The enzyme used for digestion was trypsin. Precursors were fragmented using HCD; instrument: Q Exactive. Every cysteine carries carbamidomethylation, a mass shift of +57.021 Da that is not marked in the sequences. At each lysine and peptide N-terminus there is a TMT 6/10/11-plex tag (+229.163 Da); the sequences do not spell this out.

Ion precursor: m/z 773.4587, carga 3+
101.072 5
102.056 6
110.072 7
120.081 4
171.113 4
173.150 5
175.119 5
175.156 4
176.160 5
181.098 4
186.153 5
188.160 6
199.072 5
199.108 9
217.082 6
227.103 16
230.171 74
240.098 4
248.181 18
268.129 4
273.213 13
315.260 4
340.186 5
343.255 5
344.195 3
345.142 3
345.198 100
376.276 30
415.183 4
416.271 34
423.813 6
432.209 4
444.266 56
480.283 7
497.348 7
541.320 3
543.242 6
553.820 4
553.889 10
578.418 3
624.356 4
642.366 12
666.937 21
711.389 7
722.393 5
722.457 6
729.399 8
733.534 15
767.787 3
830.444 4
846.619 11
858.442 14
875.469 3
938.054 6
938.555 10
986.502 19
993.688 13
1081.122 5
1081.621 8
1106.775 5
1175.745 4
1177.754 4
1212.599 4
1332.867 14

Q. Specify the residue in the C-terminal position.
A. K = lysine.

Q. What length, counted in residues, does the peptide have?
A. 14 amino acid residues.

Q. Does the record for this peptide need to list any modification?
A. No, none.

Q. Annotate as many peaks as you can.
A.
* 101.072 = Imm-Q
* 102.056 = Imm-E
* 120.081 = Imm-F
* 171.113 = int PT-CO
* 181.098 = int PT-H2O
* 199.072 = int SE-H2O
* 199.108 = int PT
* 217.082 = int SE
* 227.103 = int PE
* 230.171 = tag ion
* 340.186 = int PEL
* 345.142 = int SEQ
* 345.198 = b1
* 376.276 = y1
* 415.183 = int PTSE
* 416.271 = a2
* 423.813 = y3(2+)
* 444.266 = b2
* 497.348 = y4(2+)
* 541.320 = b3
* 543.242 = int PTSEQ
* 553.889 = y5(2+)
* 624.356 = b4-H2O
* 642.366 = b4
* 666.937 = y7(2+)
* 711.389 = b5-H2O
* 722.457 = y8-NH3(2+)
* 729.399 = b5
* 733.534 = y2
* 767.787 = precursor-NH3(3+)
* 830.444 = a6
* 846.619 = y3
* 858.442 = b6
* 938.054 = y12(2+)
* 938.555 = y12(2+)+i
* 986.502 = b7
* 993.688 = y4
* 1106.775 = y5
* 1212.599 = b9
* 1332.867 = y7

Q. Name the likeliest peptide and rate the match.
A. DVPTSEQPELFLKK
Confidence in the match: 0.99